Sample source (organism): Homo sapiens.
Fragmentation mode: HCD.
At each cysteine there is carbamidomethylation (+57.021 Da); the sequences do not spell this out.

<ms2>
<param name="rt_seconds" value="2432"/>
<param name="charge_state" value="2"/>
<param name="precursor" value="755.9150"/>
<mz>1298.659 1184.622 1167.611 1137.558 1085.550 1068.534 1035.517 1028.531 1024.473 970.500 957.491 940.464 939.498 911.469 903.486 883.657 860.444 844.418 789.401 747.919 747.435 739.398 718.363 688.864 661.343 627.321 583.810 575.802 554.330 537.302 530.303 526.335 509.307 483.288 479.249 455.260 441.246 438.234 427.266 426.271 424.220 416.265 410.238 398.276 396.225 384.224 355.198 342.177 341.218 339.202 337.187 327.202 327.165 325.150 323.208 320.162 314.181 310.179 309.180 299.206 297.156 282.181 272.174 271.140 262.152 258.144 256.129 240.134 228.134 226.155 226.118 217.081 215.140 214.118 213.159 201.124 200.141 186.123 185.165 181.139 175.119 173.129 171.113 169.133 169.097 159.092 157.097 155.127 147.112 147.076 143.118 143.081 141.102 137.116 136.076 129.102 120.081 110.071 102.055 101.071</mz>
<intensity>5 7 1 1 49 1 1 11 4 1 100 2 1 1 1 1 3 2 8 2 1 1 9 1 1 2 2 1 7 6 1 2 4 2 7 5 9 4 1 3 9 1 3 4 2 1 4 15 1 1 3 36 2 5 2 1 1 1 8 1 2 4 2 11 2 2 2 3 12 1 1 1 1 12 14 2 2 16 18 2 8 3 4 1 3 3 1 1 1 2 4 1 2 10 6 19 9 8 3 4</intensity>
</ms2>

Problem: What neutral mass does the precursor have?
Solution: From (m/z − 1.00728) × 2 we get 1509.815 Da.

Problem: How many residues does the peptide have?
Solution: Its length is 16 residues.

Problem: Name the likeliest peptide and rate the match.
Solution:
  VINVGAPAAGMNAAVR 0.90

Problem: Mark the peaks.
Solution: 129.102 (internal VG-CO), 141.102 (internal AP-CO), 143.081 (internal AA), 143.118 (internal AV-CO), 157.097 (internal VG), 169.097 (internal AP), 171.113 (internal AV), 175.119 (y1), 185.165 (a2), 186.123 (internal NV-CO), 200.141 (internal IN-CO), 213.159 (b2), 214.118 (internal NV), 226.118 (internal GAP), 228.134 (internal IN), 240.134 (internal APA), 271.140 (internal NVG), 297.156 (internal GAPA), 299.206 (a3), 310.179 (b3-NH3), 327.202 (b3), 342.177 (internal NVGA), 384.224 (internal INVG), 398.276 (a4), 416.265 (y4), 426.271 (b4), 479.249 (y10^2+), 483.288 (b5), 526.335 (a6), 530.303 (y5), 537.302 (b6-NH3), 554.330 (b6), 661.343 (y6), 718.363 (y7), 789.401 (y8), 860.444 (y9), 940.464 (y10-NH3), 957.491 (y10), 1028.531 (y11), 1068.534 (y12-NH3), 1085.550 (y12), 1184.622 (y13), 1298.659 (y14)

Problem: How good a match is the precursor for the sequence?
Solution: The m/z should be 755.9116 in theory, so the error is +4.5 ppm.